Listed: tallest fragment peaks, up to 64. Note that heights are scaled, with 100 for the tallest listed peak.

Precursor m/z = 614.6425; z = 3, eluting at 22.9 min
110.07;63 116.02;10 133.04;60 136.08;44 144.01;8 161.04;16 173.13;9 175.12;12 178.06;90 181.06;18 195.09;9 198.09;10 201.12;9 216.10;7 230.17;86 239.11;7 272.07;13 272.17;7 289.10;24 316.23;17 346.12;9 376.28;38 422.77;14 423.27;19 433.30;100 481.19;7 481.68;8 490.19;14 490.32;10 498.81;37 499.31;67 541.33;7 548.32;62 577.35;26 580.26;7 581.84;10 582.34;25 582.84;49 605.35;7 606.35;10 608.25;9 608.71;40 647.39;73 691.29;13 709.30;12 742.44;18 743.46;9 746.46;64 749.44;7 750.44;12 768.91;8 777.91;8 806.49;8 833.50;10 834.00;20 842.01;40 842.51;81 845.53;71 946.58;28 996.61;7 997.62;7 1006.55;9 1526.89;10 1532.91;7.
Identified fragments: 110.07: imm(H), 133.04: a1, 173.13: TV-CO internal, 195.09: GH internal, 201.12: TV internal, 230.17: tag ion, 239.11: HT internal, 272.07: b2-NH3, 289.10: b2, 346.12: b3, 376.28: y1, 423.27: y6(2+), 433.30: y2, 490.19: b10-H2O(2+), 548.32: y3, 606.35: y10(2+), 647.39: y4, 746.46: y5, 768.91: y14-NH3(2+), 845.53: y6, 946.58: y7
Top hit: C[Carbamidomethyl]QGGNNAGHTVVVDGK[TMT6plex]
Est. probability: 0.99
Calculated mass: 1840.9053 Da | Cleavages seen: 10 of 15 | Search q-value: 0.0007 | Protein: Adenylosuccinate synthetase isozyme 1 (Adss1, P28650) | Observed mass: 1840.906 Da

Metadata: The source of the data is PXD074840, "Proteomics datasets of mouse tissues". The sample analysed here came from Mus musculus. Tissue-resolved proteome and N-glycoproteome atlas of adult male and female C57BL/6N mice across many tissues. Each tissue was analysed as a TMT 11-plex set of five males and five females plus a pooled reference. Recorded for this sample: strain: C57BL/6N; sex: male and female mixed in TMT set. Digest: trypsin. The mass spectrometer used was Orbitrap Exploris 240, with HCD as the fragmentation method.